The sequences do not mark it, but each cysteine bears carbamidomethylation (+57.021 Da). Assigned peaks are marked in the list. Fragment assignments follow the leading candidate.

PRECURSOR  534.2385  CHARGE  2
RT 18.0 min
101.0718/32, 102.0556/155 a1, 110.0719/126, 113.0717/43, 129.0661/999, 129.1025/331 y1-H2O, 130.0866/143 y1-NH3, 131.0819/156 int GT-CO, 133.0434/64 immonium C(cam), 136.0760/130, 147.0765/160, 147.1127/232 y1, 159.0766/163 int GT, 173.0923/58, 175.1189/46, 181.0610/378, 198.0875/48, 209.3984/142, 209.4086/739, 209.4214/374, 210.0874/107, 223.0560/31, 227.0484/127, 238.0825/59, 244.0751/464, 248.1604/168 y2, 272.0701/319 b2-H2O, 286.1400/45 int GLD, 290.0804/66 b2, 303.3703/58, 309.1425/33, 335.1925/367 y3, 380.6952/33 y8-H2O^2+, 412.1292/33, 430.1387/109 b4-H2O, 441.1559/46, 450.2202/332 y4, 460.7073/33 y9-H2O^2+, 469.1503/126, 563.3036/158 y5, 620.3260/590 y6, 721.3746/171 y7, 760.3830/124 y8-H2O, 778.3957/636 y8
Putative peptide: ECGTGLDSTK
Conf.: 0.99
Other possibilities: none close
Molecular formula: C41H70N12O19S
Stretches of unproven order: E1-C2

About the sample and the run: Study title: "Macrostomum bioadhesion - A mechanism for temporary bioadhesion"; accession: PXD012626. Source species: Macrostomum lignano. Recorded for this sample: strain: DV1; material: tail tissue; extract: deglycosylated. Proteolysis was carried out with trypsin. Precursors were fragmented using HCD; instrument: Q Exactive.